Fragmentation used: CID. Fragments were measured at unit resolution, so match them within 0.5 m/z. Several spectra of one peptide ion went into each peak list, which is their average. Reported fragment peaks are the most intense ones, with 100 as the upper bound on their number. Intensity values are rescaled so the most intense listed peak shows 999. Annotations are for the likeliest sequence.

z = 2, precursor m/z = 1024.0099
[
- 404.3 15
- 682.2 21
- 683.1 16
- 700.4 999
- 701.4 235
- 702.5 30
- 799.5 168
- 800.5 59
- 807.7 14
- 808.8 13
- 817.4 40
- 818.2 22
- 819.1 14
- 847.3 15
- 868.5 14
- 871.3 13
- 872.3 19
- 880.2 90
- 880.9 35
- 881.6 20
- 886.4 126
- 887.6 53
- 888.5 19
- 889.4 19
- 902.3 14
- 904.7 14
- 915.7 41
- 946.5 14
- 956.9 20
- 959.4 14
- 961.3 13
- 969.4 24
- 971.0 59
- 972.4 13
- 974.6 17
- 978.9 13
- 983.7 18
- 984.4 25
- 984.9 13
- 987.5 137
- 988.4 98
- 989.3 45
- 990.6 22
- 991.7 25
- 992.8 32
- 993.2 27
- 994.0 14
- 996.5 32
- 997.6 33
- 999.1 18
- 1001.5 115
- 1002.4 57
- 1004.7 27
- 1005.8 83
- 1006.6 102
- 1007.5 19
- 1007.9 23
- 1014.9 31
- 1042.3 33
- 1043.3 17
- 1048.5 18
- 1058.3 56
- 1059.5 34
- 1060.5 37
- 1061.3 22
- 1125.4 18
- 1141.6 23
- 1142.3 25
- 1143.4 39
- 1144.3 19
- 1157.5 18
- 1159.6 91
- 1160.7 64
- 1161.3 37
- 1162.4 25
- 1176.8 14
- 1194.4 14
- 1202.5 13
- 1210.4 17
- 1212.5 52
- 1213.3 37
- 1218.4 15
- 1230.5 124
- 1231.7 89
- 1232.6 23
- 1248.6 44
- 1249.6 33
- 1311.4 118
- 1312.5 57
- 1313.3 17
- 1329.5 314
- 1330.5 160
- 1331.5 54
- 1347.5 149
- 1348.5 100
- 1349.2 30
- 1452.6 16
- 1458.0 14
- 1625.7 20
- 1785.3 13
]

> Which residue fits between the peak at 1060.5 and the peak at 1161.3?
gap=100.8; residue=threonine (T); residue mass=101.0

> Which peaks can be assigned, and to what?
682.2 = y7-H2O, 700.4 = y7, 701.4 = y7 13C, 799.5 = y8, 800.5 = y8 13C, 817.4 = b8, 886.4 = y9, 887.6 = y9 13C, 969.4 = y10-H2O, 987.5 = y10, 988.4 = y10 13C, 1014.9 = prec-H2O²⁺, 1042.3 = b11-H2O, 1043.3 = b11-H2O 13C, 1060.5 = b11, 1061.3 = b11 13C, 1141.6 = y12-H2O, 1143.4 = b12-H2O, 1144.3 = b12-H2O 13C, 1159.6 = y12, 1160.7 = y12 13C, 1161.3 = b12, 1162.4 = b12 13C, 1212.5 = y13-H2O, 1213.3 = y13-H2O 13C, 1230.5 = y13 or b13-H2O, 1248.6 = b13, 1249.6 = b13 13C, 1329.5 = y14, 1330.5 = y14 13C, 1347.5 = b14, 1348.5 = b14 13C, 1625.7 = b17-H2O

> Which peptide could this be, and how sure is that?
{"IMEESGAVATATSVPAQGTAR": "99%"}

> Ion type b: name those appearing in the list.
b8, b11, b12, b13 and b14.

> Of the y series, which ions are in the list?
y7, y8, y9, y10, y12 and y14.